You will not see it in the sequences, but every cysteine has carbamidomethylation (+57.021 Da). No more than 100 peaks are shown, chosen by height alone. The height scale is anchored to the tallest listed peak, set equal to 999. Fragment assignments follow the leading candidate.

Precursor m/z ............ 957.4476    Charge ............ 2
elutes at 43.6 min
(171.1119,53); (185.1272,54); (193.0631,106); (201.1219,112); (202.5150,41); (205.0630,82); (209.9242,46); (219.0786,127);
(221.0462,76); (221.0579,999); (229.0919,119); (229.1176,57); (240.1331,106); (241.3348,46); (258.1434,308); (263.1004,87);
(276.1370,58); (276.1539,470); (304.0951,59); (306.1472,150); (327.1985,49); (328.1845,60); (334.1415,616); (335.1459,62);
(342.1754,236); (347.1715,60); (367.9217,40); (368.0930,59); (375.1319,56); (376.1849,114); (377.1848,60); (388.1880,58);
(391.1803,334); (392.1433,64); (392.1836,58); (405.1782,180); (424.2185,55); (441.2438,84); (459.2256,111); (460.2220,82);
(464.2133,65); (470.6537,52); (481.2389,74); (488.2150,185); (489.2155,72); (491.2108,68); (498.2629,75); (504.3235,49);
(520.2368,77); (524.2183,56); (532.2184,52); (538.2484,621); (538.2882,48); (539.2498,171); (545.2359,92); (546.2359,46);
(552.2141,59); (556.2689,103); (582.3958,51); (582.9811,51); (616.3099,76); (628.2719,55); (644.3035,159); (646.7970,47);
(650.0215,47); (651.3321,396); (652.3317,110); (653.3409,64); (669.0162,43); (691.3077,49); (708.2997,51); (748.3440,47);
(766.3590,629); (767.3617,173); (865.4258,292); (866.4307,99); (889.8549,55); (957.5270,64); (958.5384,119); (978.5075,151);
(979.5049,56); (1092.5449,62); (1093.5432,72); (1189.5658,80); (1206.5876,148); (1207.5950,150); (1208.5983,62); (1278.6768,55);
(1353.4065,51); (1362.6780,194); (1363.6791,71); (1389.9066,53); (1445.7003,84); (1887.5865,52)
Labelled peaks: 171.11 [int(GL)] | 185.13 [int(LA)] | 193.06 [a2+] | 201.12 [int(DI-CO)] | 205.06 [int(M[Oxidation]G)] | 219.08 [int(AM[Oxidation])] | 221.06 [b2+] | 229.09 [int(NN)] | 229.12 [int(DI)] | 258.14 [y2-H2O+] | 263.10 [int(FD)] | 276.15 [y2+] | 306.15 [a3+] | 327.20 [int(NLV)] | 328.18 [int(LVD)] | 334.14 [b3+] | 335.15 [b3+ isotope] | 342.18 [int(NNL)] | 376.18 [int(DIF)] | 377.18 [a4+] | 391.18 [y3+] | 392.14 [int(FDE)] | 392.18 [y3+ isotope] | 405.18 [b4+] | 441.24 [int(VNNL)] | 488.22 [b5-CH4SO+] | 489.22 [b5-CH4SO+ isotope] | 491.21 [int(DIFD)] | 520.24 [y4-H2O+] | 524.22 [a5+] | 538.25 [y4+] | 539.25 [y4+ isotope] | 545.24 [b6-CH4SO+] | 546.24 [b6-CH4SO+ isotope] | 552.21 [b5+] | 644.30 [b7-CH4SO+] | 651.33 [y5+] | 652.33 [y5+ isotope] | 653.34 [y5+ 2nd isotope] | 708.30 [b7+] | 748.34 [y6-H2O+] | 766.36 [y6+] | 767.36 [y6+ isotope] | 865.43 [y7+] | 866.43 [y7+ isotope] | 978.51 [y8+] | 979.50 [y8+ isotope] | 1092.54 [y9+] | 1093.54 [y9+ isotope] | 1189.57 [y10-NH3+] | 1206.59 [y10+] | 1207.60 [y10+ isotope] | 1208.60 [y10+ 2nd isotope] | 1362.68 [y12+] | 1363.68 [y12+ isotope]
Top candidate: M[Dioxidation]GLAM[Oxidation]GVNNLVDIFDEK (prob. 0.90)
Modified residues: dioxidation on M1 and oxidation on M5 | Molecular formula: C81H132N20O29S2 | Calculated mass: 1912.8911 Da | Mass error: -5.4 ppm | Source protein: Nicotinate-nucleotide adenylyltransferase (Fjoh_2441, A5FH54) | Protein's organism: Flavobacterium johnsoniae

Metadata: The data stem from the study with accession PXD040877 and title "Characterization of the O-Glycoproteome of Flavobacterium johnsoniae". Origin (species): Flavobacterium johnsoniae UW101. The sample: strain: UW101; material: soluble fraction; extract: SDS-PAGE gel bands, trypsin digest. Protein cleavage by trypsin. The measurements were made on Orbitrap Fusion Lumos.